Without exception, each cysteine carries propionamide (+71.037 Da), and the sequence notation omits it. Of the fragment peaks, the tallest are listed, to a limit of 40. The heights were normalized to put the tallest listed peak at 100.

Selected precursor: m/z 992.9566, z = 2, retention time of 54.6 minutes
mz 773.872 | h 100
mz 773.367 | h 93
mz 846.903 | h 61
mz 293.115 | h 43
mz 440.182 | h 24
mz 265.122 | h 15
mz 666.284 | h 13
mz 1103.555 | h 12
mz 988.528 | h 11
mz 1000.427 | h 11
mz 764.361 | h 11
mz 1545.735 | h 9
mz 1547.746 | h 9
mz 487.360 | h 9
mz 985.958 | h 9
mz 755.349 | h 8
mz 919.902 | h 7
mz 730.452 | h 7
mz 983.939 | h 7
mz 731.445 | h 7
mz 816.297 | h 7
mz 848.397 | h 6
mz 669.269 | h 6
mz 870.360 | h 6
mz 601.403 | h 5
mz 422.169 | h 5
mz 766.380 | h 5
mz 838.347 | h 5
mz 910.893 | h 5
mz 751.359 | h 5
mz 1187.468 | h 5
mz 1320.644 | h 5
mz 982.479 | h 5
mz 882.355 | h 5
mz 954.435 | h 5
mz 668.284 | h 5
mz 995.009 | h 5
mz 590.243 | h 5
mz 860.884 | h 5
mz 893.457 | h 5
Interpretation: YEFPETDDEEENKLVK, 0.99
PTMs: none; Molecular formula: C87H129N19O34; Error: +1.9 ppm; Source protein: Septin-7 (SEPTIN7, Q16181); Protein's organism: Homo sapiens; Neutral mass: 1983.899 Da; Stretches of unproven order: Y1-E2, P4-E5, T6-D7, K13-L14
Interpreted peaks: y4 = 487.360, y5 = 601.403, y6 = 730.452, y8 = 988.528, y9 = 1103.555, y13 = 1545.735, y13^2 = 773.367, y14^2 = 846.903, b2 = 293.115, b3 = 440.182, b5 = 666.284, b7 = 882.355, b14^2 = 870.360, b15^2 = 919.902, y13-H2O^2 = 764.361, b3-H2O = 422.169, b15-H2O^2 = 910.893, a2 = 265.122, precursor-H2O^2 = 983.939, y13^2 iso1 = 773.872

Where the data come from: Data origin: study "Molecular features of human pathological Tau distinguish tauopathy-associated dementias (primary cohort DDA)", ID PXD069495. The sample comes from Homo sapiens. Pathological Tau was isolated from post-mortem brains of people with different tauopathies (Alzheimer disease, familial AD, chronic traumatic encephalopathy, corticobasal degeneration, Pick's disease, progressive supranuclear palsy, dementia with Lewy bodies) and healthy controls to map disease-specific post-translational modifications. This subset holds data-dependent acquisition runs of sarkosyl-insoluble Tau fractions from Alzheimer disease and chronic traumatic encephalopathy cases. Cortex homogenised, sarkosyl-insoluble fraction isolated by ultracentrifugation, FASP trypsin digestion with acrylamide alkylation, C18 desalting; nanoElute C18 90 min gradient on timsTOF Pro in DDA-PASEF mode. Sample conditions: material: cerebral cortex; clinical group: Alzheimer disease; extract: sarkosyl-insoluble fraction. Protein digestion was performed with trypsin. The mass spectrometer used for acquisition was timsTOF Pro.